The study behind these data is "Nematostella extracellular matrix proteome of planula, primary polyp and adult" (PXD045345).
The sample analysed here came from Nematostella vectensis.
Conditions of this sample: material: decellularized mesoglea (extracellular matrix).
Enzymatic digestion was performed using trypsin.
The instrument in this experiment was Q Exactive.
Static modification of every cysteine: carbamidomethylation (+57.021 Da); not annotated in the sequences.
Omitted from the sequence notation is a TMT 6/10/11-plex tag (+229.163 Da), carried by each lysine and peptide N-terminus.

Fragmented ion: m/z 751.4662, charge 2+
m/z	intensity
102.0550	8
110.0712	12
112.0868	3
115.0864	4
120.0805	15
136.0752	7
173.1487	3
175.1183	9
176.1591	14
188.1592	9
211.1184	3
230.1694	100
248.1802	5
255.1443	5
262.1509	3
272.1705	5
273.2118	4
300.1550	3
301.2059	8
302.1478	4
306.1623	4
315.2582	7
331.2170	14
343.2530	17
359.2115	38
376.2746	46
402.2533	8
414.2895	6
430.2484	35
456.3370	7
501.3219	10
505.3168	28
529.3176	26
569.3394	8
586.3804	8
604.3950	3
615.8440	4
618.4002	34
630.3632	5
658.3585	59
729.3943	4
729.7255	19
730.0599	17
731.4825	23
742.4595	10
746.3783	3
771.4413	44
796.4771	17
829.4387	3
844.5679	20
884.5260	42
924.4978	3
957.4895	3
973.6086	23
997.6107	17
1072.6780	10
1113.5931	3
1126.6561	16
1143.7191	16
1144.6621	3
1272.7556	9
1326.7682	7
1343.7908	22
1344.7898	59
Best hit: EAVEILLEK [99%]
Modifications: only the fixed ones
Calculated monoisotopic mass: 1500.9169 Da
Backbone bonds with an ion: 8 of 8
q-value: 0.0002
Species: Nematostella vectensis
Measured neutral mass: 1500.918 Da
Labelled peaks: 230.1694 tag ion | 658.3585 b4 | 376.2746 y1 | 771.4413 b5 | 884.5260 b6 | 359.2115 b1 | 430.2484 b2 | 618.4002 y3 | 505.3168 y2 | 529.3176 b3 | 731.4825 y4 | 973.6086 y6 | 844.5679 y5 | 997.6107 b7 | 1143.7191 y8 | 1126.6561 b8 | 331.2170 a1 | 742.4595 precursor-H2O²⁺ | 1072.6780 y7 | 501.3219 a3 | 102.0550 imm(E) | 402.2533 a2 | 630.3632 a4 | 300.1550 int. AVE